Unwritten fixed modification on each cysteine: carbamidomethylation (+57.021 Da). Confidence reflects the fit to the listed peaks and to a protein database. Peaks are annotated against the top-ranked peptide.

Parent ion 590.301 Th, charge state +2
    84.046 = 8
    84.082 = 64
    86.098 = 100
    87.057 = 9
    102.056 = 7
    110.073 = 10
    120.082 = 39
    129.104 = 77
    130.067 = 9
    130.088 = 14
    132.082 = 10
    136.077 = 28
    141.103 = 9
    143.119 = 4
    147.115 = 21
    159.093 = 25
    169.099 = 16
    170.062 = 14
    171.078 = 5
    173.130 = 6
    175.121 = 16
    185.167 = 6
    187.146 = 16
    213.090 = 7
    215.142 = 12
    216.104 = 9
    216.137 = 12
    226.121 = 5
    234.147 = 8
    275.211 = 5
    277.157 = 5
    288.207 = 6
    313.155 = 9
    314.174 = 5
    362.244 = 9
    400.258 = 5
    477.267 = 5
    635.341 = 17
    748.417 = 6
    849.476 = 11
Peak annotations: -
Ranked matches: unknown

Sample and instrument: In terms of species, the sample is from Borreliella burgdorferi. Sample details: strain: B31; time: stationary phase; method: Q Exactive.